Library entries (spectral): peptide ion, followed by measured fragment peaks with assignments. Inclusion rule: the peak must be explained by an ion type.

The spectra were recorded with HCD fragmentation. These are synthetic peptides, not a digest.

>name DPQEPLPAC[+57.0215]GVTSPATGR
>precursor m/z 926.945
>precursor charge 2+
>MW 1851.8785
# mz  rel. int.  label
101.071  24  Q immonium
141.102  4  PA-CO internal
169.097  8  PA internal
175.118  6  y1
183.149  8  PL-CO internal
185.092  13  a2
195.076  6  b2-H2O
211.144  6  PL internal
212.102  3  ATG-H2O internal
213.086  11  b2
226.118  17  PQ internal
230.113  8  ATG internal
232.140  6  y2
240.098  3  QE-H2O internal
258.108  10  QE internal
317.128  4  C[+57.0215]GV internal
323.134  14  b3-H2O
324.120  3  b3-NH3
327.167  3  PATG internal
329.127  7  PAC[+57.0215] internal
333.189  3  y3
341.145  24  b3
355.160  21  PQE internal
386.149  7  PAC[+57.0215]G internal
442.195  5  a4
453.164  4  b4-NH3
470.188  23  b4
484.253  6  y5-NH3
485.219  6  PAC[+57.0215]GV internal
501.276  20  y5
567.243  5  b5
587.287  15  y12 2+
588.307  10  y6
689.357  20  y7
788.425  5  y8
845.445  21  y9
1005.474  21  y10
1076.516  13  y11
1155.559  5  y12-H2O
1173.565  100  y12
1286.653  8  y13
1383.702  82  y14
1494.745  4  y15-H2O
1512.760  9  y15
Confidence in the match: 99%